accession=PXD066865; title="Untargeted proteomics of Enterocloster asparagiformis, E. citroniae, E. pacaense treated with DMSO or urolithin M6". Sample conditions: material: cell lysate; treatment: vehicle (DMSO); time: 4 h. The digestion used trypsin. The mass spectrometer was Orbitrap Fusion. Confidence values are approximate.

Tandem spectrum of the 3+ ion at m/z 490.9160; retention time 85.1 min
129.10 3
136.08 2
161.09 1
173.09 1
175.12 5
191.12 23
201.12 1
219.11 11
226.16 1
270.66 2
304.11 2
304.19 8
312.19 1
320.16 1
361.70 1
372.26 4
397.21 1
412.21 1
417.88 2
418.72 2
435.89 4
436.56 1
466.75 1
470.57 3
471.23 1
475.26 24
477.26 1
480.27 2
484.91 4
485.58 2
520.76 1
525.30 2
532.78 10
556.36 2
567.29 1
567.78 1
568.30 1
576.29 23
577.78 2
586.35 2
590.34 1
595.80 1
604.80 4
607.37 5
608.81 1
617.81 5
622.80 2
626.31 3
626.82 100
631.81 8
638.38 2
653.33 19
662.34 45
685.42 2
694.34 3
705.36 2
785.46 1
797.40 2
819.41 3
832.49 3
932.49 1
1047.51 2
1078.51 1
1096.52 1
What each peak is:
175.12 → y1
607.37 → y4
304.19 → y4(2+)
361.70 → y5(2+)
418.72 → y6(2+)
475.26 → y7(2+)
532.78 → y8(2+)
576.29 → y9(2+)
626.82 → y10(2+)
662.34 → y11(2+)
219.11 → b2
320.16 → b3
477.26 → y3-NH3
590.34 → y4-NH3
705.36 → y5-NH3
819.41 → y6-NH3
932.49 → y7-NH3
466.75 → y7-NH3(2+)
1047.51 → y8-NH3
567.29 → y9-H2O(2+)
567.78 → y9-NH3(2+)
617.81 → y10-H2O(2+)
653.33 → y11-H2O(2+)
191.12 → a2
484.91 → parent-H2O(3+)
173.09 → internal AT
304.11 → internal TSD
136.08 → imm. Y
Leading candidate: FATSDLNDLYRR, 0.99
Modifications: none
Theoretical neutral mass: 1469.7263 Da
Precursor error: -0.1 ppm
Share of listed intensity explained: 80%
Bond coverage: 9 of 11
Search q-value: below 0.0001
Order taken from the database: L9-R11
Probable co-eluting peptide: KLPDAIFVVDPKK (3+), giving y3 372.26, b5 525.30, y5 586.35, b6 638.38, y6 685.42, b7 785.46, y7 832.49